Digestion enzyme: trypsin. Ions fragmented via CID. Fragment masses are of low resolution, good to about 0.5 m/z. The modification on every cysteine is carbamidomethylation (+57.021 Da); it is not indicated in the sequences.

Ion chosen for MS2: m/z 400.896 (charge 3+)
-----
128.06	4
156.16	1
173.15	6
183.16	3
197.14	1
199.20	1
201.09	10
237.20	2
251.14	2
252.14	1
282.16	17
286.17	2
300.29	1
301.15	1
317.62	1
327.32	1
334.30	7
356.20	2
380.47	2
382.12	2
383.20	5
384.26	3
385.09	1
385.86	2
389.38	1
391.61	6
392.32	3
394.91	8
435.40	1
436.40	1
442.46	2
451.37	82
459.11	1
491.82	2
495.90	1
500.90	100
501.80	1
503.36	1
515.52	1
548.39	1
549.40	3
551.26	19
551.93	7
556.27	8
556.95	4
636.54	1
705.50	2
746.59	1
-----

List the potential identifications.
VTVPVAIHLDH - 99%

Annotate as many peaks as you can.
mz,ion
173.15,a2
183.16,b2-H2O
201.09,b2
282.16,b3-H2O
334.30,y9(3+)
394.91,precursor-H2O(3+)
451.37,y8(2+)
500.90,y9(2+)
549.40,b6-H2O
551.26,y10(2+)

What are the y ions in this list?
y8, y9 and y10.

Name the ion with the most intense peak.
m/z 500.90 corresponds to y9(2+), i.e. the last 9 residues (VPVAIHLDH), charge 2+.

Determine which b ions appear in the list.
b2.

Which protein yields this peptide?
Probable fructose-bisphosphate aldolase (fbaA, P13243), residues 76 to 86.